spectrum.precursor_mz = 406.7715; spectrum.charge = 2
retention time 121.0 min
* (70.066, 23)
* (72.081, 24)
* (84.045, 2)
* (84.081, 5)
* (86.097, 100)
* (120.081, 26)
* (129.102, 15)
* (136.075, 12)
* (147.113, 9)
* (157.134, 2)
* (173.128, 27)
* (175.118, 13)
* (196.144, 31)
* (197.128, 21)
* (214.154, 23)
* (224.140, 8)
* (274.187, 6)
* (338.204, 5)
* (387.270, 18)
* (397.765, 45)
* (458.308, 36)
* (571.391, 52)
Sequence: QILALVR [95%]; or QIIALVR [5%]
Formula: C37H69N11O9
Calculated mass: 811.5280 Da
Error: +0.6 ppm
Bonds covered: 5 of 6
From protein: Metal ion transporter (PP_5322, Q88C61)
Species: Pseudomonas putida
Measured neutral mass: 811.528 Da
Ions assigned for the leading candidate:
175.118: y1
274.187: y2
387.270: y3
458.308: y4
571.391: y5
224.140: b2-H2O
338.204: b3-NH3
214.154: a2
397.765: prec-H2O^2+
72.081: imm(V)
84.045: imm(Q-NH3)
86.097: imm(L/I)

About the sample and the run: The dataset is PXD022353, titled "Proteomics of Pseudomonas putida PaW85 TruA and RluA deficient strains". The origin of the sample is Pseudomonas putida KT2440. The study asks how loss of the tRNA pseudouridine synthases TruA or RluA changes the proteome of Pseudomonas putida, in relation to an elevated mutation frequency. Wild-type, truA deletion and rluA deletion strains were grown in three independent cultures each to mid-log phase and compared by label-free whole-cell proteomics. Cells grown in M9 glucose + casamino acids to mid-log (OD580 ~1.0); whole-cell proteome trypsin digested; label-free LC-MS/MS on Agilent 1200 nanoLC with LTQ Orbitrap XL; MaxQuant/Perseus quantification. Sample details: strain: PaW85 (KT2440 isogenic); material: whole cells; genotype: truA deletion; medium: M9 glucose + casamino acids; time: mid-log phase. Protease used: trypsin. These spectra were measured on LTQ Orbitrap XL.